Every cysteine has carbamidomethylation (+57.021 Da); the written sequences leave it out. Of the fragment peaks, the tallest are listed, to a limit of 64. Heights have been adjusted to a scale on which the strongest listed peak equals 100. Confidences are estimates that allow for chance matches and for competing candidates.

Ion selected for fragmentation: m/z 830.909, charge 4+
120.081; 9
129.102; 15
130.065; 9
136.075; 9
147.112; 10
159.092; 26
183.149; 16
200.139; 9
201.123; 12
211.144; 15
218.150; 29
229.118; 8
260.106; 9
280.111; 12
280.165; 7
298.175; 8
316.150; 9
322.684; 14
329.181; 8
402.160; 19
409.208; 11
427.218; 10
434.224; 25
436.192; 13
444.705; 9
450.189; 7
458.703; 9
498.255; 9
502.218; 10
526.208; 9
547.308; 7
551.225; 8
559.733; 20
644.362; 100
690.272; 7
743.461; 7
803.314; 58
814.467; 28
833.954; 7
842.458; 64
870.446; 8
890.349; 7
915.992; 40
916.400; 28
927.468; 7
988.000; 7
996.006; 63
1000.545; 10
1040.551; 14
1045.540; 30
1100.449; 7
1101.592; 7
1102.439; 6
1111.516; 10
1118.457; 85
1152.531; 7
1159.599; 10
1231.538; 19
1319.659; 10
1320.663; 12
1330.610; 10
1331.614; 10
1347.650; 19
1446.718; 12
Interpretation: IDHCYNISDIVCFPSRLETWGLPLSEAK
Estimated confidence: firm, 99%
PTMs: only the fixed ones
Explained intensity: 83%
Backbone bonds with an ion: 18 of 27
Taxon: Escherichia coli
Residues the ladder does not order: I1-D2, H3-C4, Y5-N6, P14-E18, G21-L22, S25-E26
Fragment matches: 644.36 -> y6, 1118.46 -> b9, 842.46 -> y15 2+, 996.01 -> y17 2+, 803.31 -> b6, 915.99 -> y16 2+, 1045.54 -> y18 2+, 218.15 -> y2, 916.40 -> b7, 814.47 -> y8, 159.09 -> immonium W, 434.22 -> y4, 559.73 -> b9 2+, 1231.54 -> b10, 402.16 -> b6 2+, 183.15 -> LP-CO internal, 211.14 -> LP internal, 129.10 -> y1-H2O, 322.68 -> y6 2+, 201.12 -> a2, 427.22 -> PLSE internal, 502.22 -> b8 2+, 1159.60 -> y20 2+, 1331.61 -> b11 isotope, 147.11 -> y1, 1330.61 -> b11, 1000.55 -> y9, 120.08 -> immonium F, 458.70 -> b7 2+, 526.21 -> b4, 136.08 -> immonium Y, 498.26 -> PLSEA internal, 260.11 -> VC internal, 200.14 -> y2-H2O, 316.15 -> ISD internal, 298.18 -> PLS internal, 551.23 -> CYNI internal, 329.18 -> y3-H2O, 229.12 -> b2, 1100.45 -> b9-H2O, 1152.53 -> b19-NH3 2+, 450.19 -> b7-NH3 2+, 547.31 -> y5, 1101.59 -> y10, 280.17 -> PLS-H2O internal

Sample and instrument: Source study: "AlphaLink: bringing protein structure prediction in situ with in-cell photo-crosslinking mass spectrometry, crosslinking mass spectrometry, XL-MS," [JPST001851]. Species sampled: Escherichia coli. Sample details: run type: fraction series; strain: K12; material: cells; treatment: photo-leucine labelling and in-cell UV crosslinking; dose: 0.75 mM photo-leucine; time: 22 h growth; medium: M9 minimal medium with 0.2% glucose; extract: membrane fraction, crosslinked peptides enriched by SCX and SEC; fraction: SCX18_SEC6. Proteolysis: trypsin. MS instrument: Orbitrap Fusion Lumos.